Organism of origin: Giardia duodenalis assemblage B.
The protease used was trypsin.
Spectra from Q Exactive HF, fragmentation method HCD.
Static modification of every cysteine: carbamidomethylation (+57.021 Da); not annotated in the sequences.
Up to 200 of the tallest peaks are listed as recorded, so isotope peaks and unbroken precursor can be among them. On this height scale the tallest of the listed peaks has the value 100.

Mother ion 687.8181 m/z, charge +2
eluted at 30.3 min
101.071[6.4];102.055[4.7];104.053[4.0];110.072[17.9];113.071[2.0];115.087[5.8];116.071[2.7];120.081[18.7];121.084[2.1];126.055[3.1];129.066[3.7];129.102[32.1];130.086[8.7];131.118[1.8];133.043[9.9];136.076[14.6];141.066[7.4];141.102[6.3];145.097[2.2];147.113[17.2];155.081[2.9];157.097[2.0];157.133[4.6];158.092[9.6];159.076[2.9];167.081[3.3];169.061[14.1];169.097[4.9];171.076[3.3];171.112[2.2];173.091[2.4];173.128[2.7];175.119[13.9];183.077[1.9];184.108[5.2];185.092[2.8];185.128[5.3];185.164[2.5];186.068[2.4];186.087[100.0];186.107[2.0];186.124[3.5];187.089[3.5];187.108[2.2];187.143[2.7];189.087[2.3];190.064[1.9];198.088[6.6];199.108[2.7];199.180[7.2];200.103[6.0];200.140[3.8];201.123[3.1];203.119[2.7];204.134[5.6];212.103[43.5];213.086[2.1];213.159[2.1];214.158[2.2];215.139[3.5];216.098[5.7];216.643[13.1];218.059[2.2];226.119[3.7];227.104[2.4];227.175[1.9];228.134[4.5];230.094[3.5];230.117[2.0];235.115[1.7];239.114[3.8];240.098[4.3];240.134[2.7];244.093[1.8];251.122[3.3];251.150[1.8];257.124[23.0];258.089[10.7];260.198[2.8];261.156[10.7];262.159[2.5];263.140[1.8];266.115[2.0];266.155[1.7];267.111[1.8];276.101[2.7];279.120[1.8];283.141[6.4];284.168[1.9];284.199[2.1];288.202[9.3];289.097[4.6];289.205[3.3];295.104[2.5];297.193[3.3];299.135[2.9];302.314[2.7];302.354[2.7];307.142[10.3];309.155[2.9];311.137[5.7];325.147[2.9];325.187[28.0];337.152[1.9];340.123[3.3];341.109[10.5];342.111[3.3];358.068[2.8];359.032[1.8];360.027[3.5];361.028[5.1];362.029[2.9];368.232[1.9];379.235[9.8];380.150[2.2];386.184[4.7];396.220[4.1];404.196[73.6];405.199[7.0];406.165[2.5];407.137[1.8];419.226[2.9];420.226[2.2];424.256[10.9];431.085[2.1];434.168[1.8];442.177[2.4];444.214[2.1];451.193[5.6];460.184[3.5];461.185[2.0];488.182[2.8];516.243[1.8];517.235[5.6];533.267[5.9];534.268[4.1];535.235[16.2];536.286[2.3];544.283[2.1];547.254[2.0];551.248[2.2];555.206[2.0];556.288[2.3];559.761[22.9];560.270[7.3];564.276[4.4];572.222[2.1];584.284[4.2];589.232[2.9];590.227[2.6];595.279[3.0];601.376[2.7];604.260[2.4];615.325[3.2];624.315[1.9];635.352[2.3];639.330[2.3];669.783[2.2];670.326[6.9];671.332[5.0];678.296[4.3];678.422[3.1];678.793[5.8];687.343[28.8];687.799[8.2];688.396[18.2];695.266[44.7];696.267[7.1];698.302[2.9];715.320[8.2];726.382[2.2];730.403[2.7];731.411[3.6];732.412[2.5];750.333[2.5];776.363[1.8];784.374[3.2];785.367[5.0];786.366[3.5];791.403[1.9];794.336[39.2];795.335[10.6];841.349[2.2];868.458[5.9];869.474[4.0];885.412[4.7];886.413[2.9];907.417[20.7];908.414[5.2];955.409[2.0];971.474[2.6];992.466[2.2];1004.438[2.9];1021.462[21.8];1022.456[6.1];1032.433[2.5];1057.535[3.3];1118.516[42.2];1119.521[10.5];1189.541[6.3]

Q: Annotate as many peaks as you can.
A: y1 (147.113), y2 (307.142), y3 (404.196), y4 (535.235), y5 (695.266), y6 (794.336), y7 (907.417), y8 (1021.462), y9 (1118.516), y9^2+ (559.761), y10 (1189.541), y10^2+ (595.279), b2 (186.087), b3 (257.124), y1-H2O (129.102), y1-NH3 (130.086), y3-H2O (386.184), y8-NH3 (1004.438), y9-NH3^2+ (551.248), b2-NH3 (169.061), b3-H2O (239.114), b3-NH3 (240.098), b4-NH3 (337.152), b5-NH3 (451.193), b6-NH3 (564.276), a2 (158.092), int AP-CO (141.102), int AP (169.097), int PN-CO (184.108), int LV-CO (185.164), int NL-CO (200.140), int PN (212.103), int LV (213.159), int NL (228.134), int PC-CO (230.094), int PC (258.089), int NAP (283.141), int PNL (325.187), int APNL (396.220), int PNLV (424.256), int PNLVC (584.284), int PNLVCM (715.320), Imm-M (104.053), Imm-C(cam) (133.043), b2 isotope (187.089), y3 isotope (405.199), y5 isotope (696.267), y6 isotope (795.335), y7 isotope (908.414), y9 isotope (1119.521)

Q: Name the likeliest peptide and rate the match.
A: ANAPNLVCMPCK, firm, 99%

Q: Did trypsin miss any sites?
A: No site was missed.

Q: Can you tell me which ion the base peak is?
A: You are looking at b2 at m/z 186.087, which corresponds to the first 2 residues (AN), charge 1+.